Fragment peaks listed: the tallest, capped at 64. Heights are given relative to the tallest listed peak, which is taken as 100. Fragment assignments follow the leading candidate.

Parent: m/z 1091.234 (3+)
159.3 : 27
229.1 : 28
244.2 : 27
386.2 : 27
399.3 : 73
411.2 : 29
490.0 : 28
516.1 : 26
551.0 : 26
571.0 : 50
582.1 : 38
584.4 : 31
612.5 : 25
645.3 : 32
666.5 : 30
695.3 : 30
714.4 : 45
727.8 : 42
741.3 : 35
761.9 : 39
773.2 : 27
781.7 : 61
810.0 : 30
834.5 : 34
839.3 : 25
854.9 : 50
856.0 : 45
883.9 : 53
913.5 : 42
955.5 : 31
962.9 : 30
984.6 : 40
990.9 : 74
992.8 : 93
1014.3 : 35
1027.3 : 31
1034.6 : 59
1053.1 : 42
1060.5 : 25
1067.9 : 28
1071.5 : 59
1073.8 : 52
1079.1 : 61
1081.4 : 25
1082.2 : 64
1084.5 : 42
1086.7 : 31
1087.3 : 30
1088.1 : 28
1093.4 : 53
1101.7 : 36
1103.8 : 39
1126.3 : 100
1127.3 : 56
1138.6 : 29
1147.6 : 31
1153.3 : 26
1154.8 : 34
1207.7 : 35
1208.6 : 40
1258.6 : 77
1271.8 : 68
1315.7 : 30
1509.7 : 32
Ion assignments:
- 612.5: y_5
- 955.5: y_8
- 584.4: y_10^2
- 571.0: y_16^3
- 962.9: y_18^2
- 990.9: y_19^2
- 727.8: y_21^3
- 1126.3: y_22^2
- 1207.7: y_23^2
- 1258.6: y_24^2
- 839.3: y_24^3
- 781.7: b_16^2
- 1053.1: b_22^2
Candidate peptides:
  TAQDGNGLTYAQAGVDIDAGN[Deamidated]ALVETIKPLVR	less likely, 35%
  TAQDGN[Deamidated]GLTYAQAGVDIDAGNALVETIKPLVR	less likely, 35%
  TAQDGNGLTYAQ[Deamidated]AGVDIDAGNALVETIKPLVR	less likely, 5%
Same sequence; the site is what is uncertain.
Observed mass: 3270.680 Da

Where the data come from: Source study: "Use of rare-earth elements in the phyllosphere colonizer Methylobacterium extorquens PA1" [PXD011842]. The sample was obtained from Methylorubrum extorquens PA1. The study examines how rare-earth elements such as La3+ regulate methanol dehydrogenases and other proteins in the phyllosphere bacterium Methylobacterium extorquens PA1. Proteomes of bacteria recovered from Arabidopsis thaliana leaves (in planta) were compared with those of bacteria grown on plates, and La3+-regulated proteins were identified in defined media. Experimental condition: strain: PA1; material: bacterial cells. Proteolysis: trypsin. MS2 spectra: HCD, acquired on Orbitrap Fusion. Low-resolution MS/MS; allow 0.5 m/z on fragment masses.